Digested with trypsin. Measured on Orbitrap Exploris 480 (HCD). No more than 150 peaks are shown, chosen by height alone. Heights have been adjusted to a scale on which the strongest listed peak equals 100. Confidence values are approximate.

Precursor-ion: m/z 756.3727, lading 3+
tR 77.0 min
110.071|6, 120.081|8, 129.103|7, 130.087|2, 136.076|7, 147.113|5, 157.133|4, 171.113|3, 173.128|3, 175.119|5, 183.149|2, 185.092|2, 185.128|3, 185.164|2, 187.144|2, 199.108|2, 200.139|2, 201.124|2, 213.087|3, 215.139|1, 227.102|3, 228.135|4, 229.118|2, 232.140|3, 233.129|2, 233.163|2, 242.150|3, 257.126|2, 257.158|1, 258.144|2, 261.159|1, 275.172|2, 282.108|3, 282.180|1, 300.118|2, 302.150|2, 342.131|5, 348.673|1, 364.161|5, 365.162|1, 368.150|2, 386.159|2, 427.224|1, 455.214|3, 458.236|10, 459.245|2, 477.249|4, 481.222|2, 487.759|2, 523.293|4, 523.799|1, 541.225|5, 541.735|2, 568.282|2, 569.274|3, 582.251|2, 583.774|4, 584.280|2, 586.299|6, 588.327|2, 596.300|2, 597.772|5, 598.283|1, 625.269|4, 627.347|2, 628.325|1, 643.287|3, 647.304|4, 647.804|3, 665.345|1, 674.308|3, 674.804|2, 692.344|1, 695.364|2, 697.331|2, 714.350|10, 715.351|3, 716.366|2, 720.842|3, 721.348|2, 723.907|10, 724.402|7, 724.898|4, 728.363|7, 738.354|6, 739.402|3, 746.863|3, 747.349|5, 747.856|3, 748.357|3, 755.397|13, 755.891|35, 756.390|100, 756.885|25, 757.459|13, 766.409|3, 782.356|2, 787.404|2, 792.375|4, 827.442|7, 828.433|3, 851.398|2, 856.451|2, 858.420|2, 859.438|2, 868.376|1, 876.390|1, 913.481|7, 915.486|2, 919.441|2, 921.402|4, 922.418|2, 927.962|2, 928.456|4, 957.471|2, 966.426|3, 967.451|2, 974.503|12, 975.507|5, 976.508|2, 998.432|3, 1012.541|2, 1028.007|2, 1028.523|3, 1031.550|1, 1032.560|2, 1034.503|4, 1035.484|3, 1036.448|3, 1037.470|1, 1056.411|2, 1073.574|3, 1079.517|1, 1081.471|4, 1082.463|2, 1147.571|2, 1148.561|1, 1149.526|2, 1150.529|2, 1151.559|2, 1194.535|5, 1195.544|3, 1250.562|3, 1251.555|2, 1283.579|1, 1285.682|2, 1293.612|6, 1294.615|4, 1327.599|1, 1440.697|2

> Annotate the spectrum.
m/z 110.071: Imm-H
m/z 120.081: Imm-F
m/z 175.119: y1
m/z 185.092: a2
m/z 213.087: b2
m/z 232.140: y2
m/z 282.108: b3-18
m/z 300.118: b3
m/z 348.673: y6-18(2+)
m/z 458.236: y4
m/z 487.759: y8(2+)
m/z 541.225: b10(2+)
m/z 568.282: y5-18
m/z 569.274: y5-17
m/z 586.299: y5
m/z 597.772: b11(2+)
m/z 647.304: b12(2+)
m/z 647.804: b12(2+) isotope
m/z 697.331: y6-17
m/z 714.350: y6
m/z 715.351: y6 isotope
m/z 720.842: b13(2+)
m/z 721.348: b13(2+) isotope
m/z 827.442: y7
m/z 919.441: y16-17(2+)
m/z 927.962: y16(2+)
m/z 928.456: y16(2+) isotope
m/z 957.471: y8-17
m/z 966.426: b9
m/z 974.503: y8
m/z 975.507: y8 isotope
m/z 976.508: y8 2nd isotope
m/z 1028.007: y18(2+)
m/z 1073.574: y9
m/z 1081.471: b10
m/z 1194.535: b11
m/z 1195.544: b11 isotope
m/z 1293.612: b12
m/z 1294.615: b12 isotope
m/z 1440.697: b13

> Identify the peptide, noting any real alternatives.
  DPSLSQSHNDLVFLQQPEGR, 0.99

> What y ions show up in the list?
y1, y2, y4, y5, y6, y7, y8, y9, y16 and y18.

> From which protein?
C2 calcium-dependent domain containing 2 (C2cd2, A6IQH6), residues 643 to 662.